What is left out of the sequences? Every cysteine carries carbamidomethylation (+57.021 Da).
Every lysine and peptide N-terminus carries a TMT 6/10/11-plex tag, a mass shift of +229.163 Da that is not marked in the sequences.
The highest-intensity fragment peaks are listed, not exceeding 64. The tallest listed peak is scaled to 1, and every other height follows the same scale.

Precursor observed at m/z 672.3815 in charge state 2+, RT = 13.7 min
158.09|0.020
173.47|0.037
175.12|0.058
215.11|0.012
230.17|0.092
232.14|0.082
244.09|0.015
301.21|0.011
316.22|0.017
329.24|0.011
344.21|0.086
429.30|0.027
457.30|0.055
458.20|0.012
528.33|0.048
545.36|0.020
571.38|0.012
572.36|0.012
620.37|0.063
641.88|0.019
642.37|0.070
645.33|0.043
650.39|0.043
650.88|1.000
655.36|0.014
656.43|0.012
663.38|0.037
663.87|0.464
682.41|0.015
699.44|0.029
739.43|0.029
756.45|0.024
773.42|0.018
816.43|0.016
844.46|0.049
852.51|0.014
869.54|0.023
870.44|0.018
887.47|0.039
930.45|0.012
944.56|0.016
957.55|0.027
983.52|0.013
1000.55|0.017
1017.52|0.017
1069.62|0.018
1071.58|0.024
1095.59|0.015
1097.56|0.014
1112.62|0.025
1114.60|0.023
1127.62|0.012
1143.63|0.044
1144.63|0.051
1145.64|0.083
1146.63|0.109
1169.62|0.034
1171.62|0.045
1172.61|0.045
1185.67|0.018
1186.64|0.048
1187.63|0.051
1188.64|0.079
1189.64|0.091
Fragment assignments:
ion	m/z
y1+	175.12
y9+	930.45
b1+	301.21
b4+	572.36
b6+	756.45
b10+	1169.62
y1-NH3+	158.09
precursor-H2O++	663.38
precursor-NH3++	663.87
intact tag	230.17
Suggested sequence: ALSAPSGQIDR (low)

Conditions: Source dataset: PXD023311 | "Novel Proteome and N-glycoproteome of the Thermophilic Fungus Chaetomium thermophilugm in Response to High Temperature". The biological source of the sample is Thermochaetoides thermophila. The sample: strain: CGMCC 3.17990; material: mycelium; medium: CCM medium; time: 3 days growth; temperature: 30, 50 and 55 °C mixed in one TMT set; fraction: 2. The peptides result from digestion with trypsin. Instrument: Q Exactive Plus; fragmentation: HCD.